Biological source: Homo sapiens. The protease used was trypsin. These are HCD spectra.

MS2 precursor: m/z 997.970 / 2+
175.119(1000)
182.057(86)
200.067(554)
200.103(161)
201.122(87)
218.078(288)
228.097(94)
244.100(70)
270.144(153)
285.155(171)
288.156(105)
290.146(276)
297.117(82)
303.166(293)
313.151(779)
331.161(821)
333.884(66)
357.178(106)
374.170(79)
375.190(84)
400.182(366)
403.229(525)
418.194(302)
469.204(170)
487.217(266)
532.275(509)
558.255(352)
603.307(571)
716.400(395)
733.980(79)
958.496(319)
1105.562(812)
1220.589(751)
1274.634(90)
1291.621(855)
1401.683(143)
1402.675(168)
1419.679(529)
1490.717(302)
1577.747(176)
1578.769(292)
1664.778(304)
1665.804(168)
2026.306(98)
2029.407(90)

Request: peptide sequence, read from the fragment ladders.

With m/z 997.970 and charge 2+, the precursor has a neutral mass of 1993.925 Da.

The y series is read from the C-terminus and starts from water plus a proton (19.018):
y1 175.119: +156.101 = R
y2 290.146: +115.027 = D
y3 403.229: +113.083 = L/I
y4 532.275: +129.046 = E
y5 603.307: +71.032 = A
y6 716.400: +113.093 = L/I
y8 958.496: +242.096 = tentatively N + Q, order unknown
y9 1105.562: +147.066 = F
y10 1220.589: +115.027 = D
y11 1291.621: +71.032 = A
y12 1419.679: +128.058 = Q
y13 1490.717: +71.038 = A
y14 1577.747: +87.030 = S
y15 1664.778: +87.031 = S
Intact peptide (MH+) less the final y ion: 330.15 = an unresolved gap

b series | from N-terminus | start H+ (1.007):
b2 218.078: +217.071 = tentatively C(+57.02) + G, order unknown
b3 331.161: +113.083 = L/I
b4 418.194: +87.033 = S

Partial sequence: (217.071 Da)LSSAQADF(242.096 Da)LAELDR. L = Leu or Ile.

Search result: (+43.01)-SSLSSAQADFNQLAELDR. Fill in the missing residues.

- (+43.01)-SS: calculated 217.070, observed 217.071
- NQ: calculated 242.102, observed 242.096
Its calculated mass is 1993.934 Da, and the precursor gives 1993.925.

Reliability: 99%
Marked peaks:
  175.119 y(1)
  1291.621 y(11)
  331.161 b(3)
  1105.562 y(9)
  313.151 b(3)-H2O
  1220.589 y(10)
  603.307 y(5)
  200.067 b(2)-H2O
  1419.679 y(12)
  403.229 y(3)
  532.275 y(4)
  716.400 y(6)
  400.182 b(4)-H2O
  558.255 b(6)-H2O
  958.496 y(8)
  1664.778 y(15)
  418.194 b(4)
  1490.717 y(13)
  303.166 a(3)
  218.078 b(2)
  290.146 y(2)
  487.217 b(5)-H2O
  1577.747 y(14)
  1402.675 y(12)-NH3
  200.103 AQ internal
  270.144 SLS-H2O internal
  1401.683 y(12)-H2O
  288.156 SLS internal
  201.122 SL internal
  375.190 SLSS internal
  374.170 SSAQ internal